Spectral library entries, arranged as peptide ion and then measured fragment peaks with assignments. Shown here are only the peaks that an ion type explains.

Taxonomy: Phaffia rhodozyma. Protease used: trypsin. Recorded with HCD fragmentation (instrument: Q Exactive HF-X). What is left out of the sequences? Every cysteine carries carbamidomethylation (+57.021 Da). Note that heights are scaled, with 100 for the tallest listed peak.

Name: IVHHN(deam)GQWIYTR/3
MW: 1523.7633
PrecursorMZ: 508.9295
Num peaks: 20
110.072 41 H immonium
136.076 12 Y immonium
159.092 81 W immonium
175.119 42 y(1)
185.165 41 a(2)
213.159 11 b(2)
259.140 10 y(2)-NH3
276.166 16 y(2)
422.203 10 y(3)-NH3
438.172 9 int HN(deam)GQ
439.230 100 y(3)
552.313 66 y(4)
579.771 9 y(9)-NH3++
588.282 19 y(9)++
656.812 13 y(10)++
738.393 36 y(5)
787.387 28 b(7)
923.474 10 y(7)
973.460 9 b(8)
1038.499 13 y(8)
ID confidence: 0.98

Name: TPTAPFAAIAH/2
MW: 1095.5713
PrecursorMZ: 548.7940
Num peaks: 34
110.071 45 H immonium
120.081 28 F immonium
145.097 11 int TA-CO
155.081 16 int TA-H2O
156.077 89 y(1)
171.113 63 a(2)
173.092 12 int TA
181.097 23 b(2)-H2O
199.107 69 b(2)
209.103 11 y(2)-H2O
217.134 11 int PF-CO
227.114 53 y(2)
245.128 14 int PF
252.134 32 int PTA-H2O
270.144 18 int PTA
282.145 36 b(3)-H2O
300.155 20 b(3)
316.165 28 int APF
322.187 24 y(3)-H2O
340.196 17 y(3)
343.197 12 a(4)
353.181 35 b(4)-H2O
363.700 45 y(7)++
371.192 19 b(4)
387.202 49 int APFA
411.234 13 y(4)
482.271 15 y(5)
498.267 22 y(10)++
500.286 31 int PFAAI
571.324 34 int PFAAIA
629.337 16 y(6)
726.393 100 y(7)
797.434 31 y(8)
898.480 19 y(9)
ID confidence: 0.99

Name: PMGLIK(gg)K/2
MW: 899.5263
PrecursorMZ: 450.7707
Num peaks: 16
129.102 75 y(1)-H2O
130.086 35 y(1)-NH3
147.113 51 y(1)
201.106 100 a(2)
229.100 31 b(2)
286.122 22 b(3)
302.153 10 int MGL
371.210 12 a(4)
371.239 11 y(2)-H2O
389.250 69 y(2)
399.205 13 b(4)
502.335 29 y(3)
526.336 17 int GLIK(gg)
615.418 19 y(4)
672.440 98 y(5)
803.480 58 y(6)
ID confidence: 0.99

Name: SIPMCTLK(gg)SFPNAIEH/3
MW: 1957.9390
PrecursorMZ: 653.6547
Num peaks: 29
110.072 11 H immonium
120.081 16 F immonium
156.077 28 y(1)
173.128 100 a(2)
201.106 14 int PM-CO
201.123 21 b(2)
212.103 5 int PN
229.100 11 int PM
267.109 12 y(2)-H2O
283.140 9 y(5)-H2O++
285.119 18 y(2)
340.672 17 y(6)++
389.131 15 int PMC
396.224 7 int PNAI
398.203 6 y(3)
414.207 3 y(7)++
469.240 7 y(4)
477.245 6 int K(gg)SF
490.179 9 int PMCT
525.266 10 int PNAIE
583.284 5 y(5)
603.262 12 int PMCTL
680.336 57 y(6)
827.403 9 y(7)
845.400 8 int PMCTLK(gg)
879.918 5 y(14)++
880.418 7 y(14)++ M+1
914.435 16 y(8)
1156.574 6 y(9)
ID confidence: 0.99

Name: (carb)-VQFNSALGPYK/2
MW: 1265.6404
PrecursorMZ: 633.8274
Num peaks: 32
115.087 49 a(1)
120.081 33 F immonium
129.102 20 y(1)-H2O
130.086 9 y(1)-NH3
136.076 19 Y immonium
143.081 46 b(1)
143.118 6 int LG-CO
147.113 25 y(1)
155.081 9 int GP
171.113 6 int LG
233.128 7 int PY-CO
243.145 6 a(2)
248.139 8 int QF-CO
254.113 11 b(2)-NH3
261.123 6 int PY
271.140 52 b(2)
276.134 6 int QF
310.176 8 y(2)
318.144 6 int GPY
407.229 40 y(3)
418.208 6 b(3)
464.250 100 y(4)
553.784 45 y(10)-H2O++
577.334 40 y(5)
648.371 25 y(6)
735.403 40 y(7)
832.419 10 y(8)-NH3
849.445 63 y(8)
979.489 14 y(9)-NH3
996.514 94 y(9)
1107.546 17 y(10)-NH3
1124.574 13 y(10)
ID confidence: 0.85

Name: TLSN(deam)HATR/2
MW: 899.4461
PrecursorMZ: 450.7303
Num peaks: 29
110.071 4 H immonium
112.087 1 R-NH3 immonium
158.092 2 y(1)-NH3
175.119 14 y(1)
187.144 100 a(2)
209.103 1 int HA
215.139 18 b(2)
242.635 11 y(4)++
276.166 4 y(2)
300.148 4 y(5)++
302.170 1 b(3)
322.113 1 int SN(deam)H-H2O
334.659 6 y(6)-H2O++
340.125 2 int SN(deam)H
343.664 22 y(6)++
347.203 10 y(3)
391.201 2 y(7)-H2O++
400.206 14 y(7)++
411.161 2 int SN(deam)HA
441.723 8 precursor-H2O++
467.236 1 y(4)-NH3
484.262 32 y(4)
526.260 1 a(5)
554.256 1 b(5)
599.289 11 y(5)
668.310 3 y(6)-H2O
669.297 3 y(6)-NH3
686.321 77 y(6)
799.406 3 y(7)
ID confidence: 0.99